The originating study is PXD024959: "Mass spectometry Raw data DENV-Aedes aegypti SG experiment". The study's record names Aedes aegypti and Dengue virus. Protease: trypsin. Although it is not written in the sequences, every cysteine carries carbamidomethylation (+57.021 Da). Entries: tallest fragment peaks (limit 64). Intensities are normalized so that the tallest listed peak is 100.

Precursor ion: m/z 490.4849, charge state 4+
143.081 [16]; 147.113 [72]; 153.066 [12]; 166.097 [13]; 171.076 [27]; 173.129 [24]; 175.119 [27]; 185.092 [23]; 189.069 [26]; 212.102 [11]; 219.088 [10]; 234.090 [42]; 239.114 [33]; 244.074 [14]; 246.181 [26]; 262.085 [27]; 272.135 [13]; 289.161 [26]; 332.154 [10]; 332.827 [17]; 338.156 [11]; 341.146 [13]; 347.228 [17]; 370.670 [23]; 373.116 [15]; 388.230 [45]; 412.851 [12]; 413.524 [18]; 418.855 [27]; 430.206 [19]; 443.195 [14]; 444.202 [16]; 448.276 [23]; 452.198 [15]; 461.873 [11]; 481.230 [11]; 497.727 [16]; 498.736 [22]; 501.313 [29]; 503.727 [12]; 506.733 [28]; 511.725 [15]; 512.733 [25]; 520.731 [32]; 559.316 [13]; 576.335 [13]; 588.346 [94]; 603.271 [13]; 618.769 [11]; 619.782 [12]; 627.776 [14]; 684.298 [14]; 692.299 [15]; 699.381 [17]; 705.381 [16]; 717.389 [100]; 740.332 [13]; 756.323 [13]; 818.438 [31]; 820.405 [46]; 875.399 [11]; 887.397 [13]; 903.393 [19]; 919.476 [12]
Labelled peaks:
147.113 → y1
239.114 → b2
246.181 → y2
347.228 → y3
370.670 → b6²⁺
418.855 → b10³⁺
444.202 → b7²⁺
448.276 → y4
461.873 → b11³⁺
511.725 → b8-H2O²⁺
520.731 → b8²⁺
576.335 → y5
618.769 → b10-H2O²⁺
627.776 → b10²⁺
692.299 → b11²⁺
705.381 → y6
740.332 → b6
756.323 → b12²⁺
820.405 → y7
887.397 → b7
919.476 → y8
Top candidate: HTTERDFH[+15.9949]VDEQTTVK 70%
Neutral mass: 1957.910 Da